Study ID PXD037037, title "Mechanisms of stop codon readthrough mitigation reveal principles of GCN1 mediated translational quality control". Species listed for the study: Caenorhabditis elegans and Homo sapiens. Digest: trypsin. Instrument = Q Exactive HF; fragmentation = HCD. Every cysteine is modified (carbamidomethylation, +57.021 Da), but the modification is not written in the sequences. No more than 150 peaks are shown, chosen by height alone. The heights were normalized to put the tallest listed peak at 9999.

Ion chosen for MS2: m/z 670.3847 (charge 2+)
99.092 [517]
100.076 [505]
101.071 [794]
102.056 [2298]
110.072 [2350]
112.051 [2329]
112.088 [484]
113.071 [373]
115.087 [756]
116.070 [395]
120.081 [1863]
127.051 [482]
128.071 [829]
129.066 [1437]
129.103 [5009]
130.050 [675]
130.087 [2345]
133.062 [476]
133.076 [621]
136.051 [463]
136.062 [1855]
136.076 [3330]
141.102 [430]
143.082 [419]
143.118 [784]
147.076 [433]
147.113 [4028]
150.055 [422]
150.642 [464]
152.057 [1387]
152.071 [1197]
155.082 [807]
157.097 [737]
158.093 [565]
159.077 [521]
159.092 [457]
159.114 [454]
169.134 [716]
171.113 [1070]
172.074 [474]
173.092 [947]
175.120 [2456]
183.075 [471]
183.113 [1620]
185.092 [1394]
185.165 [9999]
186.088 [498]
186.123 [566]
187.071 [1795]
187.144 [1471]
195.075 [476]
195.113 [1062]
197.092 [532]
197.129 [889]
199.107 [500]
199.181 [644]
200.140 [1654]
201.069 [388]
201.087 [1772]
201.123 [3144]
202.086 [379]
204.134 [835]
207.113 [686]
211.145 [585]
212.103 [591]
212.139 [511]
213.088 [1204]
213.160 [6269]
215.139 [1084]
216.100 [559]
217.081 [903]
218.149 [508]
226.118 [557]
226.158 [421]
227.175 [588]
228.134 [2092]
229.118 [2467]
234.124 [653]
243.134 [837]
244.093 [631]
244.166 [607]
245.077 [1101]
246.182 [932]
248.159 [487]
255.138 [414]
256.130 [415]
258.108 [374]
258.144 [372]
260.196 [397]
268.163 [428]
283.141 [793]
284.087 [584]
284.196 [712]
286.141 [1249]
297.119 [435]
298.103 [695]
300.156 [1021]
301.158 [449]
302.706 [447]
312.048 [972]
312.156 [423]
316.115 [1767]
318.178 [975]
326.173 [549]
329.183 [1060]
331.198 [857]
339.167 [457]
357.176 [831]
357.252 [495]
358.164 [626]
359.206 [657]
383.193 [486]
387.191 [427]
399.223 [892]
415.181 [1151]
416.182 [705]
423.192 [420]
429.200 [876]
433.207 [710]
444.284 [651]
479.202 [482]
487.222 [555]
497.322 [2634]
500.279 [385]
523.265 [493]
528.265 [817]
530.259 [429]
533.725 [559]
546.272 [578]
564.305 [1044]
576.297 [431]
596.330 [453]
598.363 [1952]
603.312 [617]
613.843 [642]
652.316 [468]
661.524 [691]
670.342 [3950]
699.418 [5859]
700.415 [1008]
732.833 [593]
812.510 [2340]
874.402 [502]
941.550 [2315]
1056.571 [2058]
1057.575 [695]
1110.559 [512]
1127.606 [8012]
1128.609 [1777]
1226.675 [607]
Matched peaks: 147.113 y1 +K, 244.166 y2 +P, 497.322 y4 +PR, 598.363 y5 +T, 699.418 y6 +T, 812.510 y7 +I, 941.550 y8 +E, 1056.571 y9 +D, 1127.606 y10 +A, 564.305 y10^2+, 1226.675 y11 +V, 613.843 y11^2+, 213.160 b2 +IV, 284.196 b3 +A, 399.223 b4 +D, 528.265 b5 +E, 129.103 y1-18, 130.087 y1-17, 226.158 y2-18, 185.165 a2, 286.141 int VAD, 298.103 int ADE-18, 300.156 int TTP, 316.115 int ADE, 358.164 int DEI, 415.181 int VADE, 429.200 int ADEI, 102.056 imm(E), 112.088 imm(R-17), 301.158 int TTP isotope, 700.415 y6 isotope, 1057.575 y9 isotope, 1128.609 y10 isotope
Candidates:
- IVADEITTPRPK	99%
Mods: none
Theoretical neutral mass: 1338.7507 Da
Bond coverage: 10 of 11
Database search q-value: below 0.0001
Source protein: DNA replication licensing factor mcm-5 (mcm-5, Q21902)
Position in protein: 105-116
Precursor neutral mass: 1338.755 Da